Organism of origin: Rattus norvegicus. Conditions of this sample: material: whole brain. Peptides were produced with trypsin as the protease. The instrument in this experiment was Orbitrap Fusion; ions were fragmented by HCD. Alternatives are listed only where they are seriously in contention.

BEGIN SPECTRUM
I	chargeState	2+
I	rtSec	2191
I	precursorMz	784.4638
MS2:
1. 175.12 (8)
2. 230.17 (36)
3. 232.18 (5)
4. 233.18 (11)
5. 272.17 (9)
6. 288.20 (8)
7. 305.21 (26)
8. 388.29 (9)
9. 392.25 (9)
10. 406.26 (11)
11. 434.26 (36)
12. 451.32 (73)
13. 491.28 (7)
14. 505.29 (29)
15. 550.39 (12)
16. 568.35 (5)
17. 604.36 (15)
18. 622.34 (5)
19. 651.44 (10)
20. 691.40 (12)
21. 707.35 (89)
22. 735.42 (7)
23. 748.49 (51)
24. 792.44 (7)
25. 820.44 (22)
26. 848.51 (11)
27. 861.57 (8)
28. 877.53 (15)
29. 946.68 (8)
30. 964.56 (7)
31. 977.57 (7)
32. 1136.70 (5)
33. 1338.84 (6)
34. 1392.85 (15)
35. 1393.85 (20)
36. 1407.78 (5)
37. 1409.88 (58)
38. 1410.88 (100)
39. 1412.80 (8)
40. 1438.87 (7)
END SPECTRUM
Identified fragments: y1 = 451.32 | b1 = 434.26 | b2 = 505.29 | tag ion = 305.21 | b3 = 604.36 | y5 = 877.53 | b4 = 691.40 | a1 = 406.26 | y3 = 651.44 | y6 = 964.56
Putative IDs:
1. (tmtpro)-EAVSPESLK(tmtpro) - 80%
2. (tmtpro)-EAVSEPSLK(tmtpro) - 20%
The order of two neighbouring residues is in doubt.
Measured neutral mass: 1566.913 Da